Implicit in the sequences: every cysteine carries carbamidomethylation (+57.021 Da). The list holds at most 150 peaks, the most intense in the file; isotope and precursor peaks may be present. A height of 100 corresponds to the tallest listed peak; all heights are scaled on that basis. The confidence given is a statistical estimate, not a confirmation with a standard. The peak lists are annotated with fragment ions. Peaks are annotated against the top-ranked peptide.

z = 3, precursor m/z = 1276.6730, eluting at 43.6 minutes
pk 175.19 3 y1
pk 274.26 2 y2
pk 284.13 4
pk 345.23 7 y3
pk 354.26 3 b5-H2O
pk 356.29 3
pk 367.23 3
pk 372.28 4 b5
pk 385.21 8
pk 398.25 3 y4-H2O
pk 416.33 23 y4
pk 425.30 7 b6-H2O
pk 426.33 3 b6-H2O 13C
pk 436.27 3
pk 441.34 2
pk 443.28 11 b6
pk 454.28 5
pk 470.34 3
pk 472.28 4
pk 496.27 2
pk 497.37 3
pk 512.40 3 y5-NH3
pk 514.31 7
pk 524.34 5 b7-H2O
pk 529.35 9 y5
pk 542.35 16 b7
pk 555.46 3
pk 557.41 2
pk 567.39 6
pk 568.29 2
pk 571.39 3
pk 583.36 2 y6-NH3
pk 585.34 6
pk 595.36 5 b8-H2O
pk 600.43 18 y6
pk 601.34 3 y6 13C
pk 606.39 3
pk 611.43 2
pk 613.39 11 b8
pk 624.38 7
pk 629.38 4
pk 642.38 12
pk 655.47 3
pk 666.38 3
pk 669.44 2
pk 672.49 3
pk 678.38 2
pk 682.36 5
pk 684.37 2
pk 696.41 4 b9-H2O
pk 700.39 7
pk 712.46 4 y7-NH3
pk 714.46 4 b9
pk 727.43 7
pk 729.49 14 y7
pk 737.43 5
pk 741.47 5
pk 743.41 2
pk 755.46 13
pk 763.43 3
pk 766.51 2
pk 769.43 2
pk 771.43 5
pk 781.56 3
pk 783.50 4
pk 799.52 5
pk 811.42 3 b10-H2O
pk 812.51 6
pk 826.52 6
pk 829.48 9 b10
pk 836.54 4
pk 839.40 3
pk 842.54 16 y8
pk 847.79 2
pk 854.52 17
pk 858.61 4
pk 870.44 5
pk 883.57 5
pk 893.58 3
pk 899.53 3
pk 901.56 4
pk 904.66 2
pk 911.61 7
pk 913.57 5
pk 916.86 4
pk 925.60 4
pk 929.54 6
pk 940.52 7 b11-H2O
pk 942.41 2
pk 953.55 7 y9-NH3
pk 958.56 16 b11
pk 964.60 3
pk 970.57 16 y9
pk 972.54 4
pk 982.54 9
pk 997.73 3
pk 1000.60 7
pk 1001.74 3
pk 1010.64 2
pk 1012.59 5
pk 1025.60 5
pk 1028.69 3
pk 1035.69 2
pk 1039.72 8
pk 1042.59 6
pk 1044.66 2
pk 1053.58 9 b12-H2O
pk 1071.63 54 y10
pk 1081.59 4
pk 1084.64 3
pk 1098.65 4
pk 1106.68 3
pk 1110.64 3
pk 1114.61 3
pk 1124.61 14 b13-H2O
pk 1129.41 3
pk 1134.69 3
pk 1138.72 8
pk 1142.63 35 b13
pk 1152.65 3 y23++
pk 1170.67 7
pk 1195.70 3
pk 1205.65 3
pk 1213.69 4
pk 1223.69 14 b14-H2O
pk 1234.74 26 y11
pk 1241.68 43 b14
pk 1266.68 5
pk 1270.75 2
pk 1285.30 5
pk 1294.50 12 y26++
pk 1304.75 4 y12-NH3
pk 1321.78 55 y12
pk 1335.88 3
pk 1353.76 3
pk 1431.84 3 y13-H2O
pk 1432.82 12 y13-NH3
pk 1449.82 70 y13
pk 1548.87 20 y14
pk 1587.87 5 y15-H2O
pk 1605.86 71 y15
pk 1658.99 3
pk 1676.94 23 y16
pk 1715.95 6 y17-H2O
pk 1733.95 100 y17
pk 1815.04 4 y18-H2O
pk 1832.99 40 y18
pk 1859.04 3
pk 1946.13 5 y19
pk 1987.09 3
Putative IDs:
  TGAAAAVATDELAVPDATSLGIVGAGVQSYTQLEAIAAVR (near certain)
Monoisotopic mass: 3826.9953 Da | Precursor mass error: +0.5 ppm | Observed mass: 3826.997 Da

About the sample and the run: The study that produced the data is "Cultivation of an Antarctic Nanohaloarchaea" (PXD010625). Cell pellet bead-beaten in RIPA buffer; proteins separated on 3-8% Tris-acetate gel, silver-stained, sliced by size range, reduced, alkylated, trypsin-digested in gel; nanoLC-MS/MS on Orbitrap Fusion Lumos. Experimental condition: run type: fraction series; organism: Candidatus Nanohaloarchaeum antarcticus with Halorubrum lacusprofundi (enrichment co-culture); material: cells (whole cell protein extract); extract: SDS-PAGE gel slice, in-gel trypsin digest; fraction: gel slice below 52 kDa. Proteins were proteolysed with trypsin. MS/MS acquired on Orbitrap Fusion Lumos. Fragment m/z values are accurate only to about 0.5.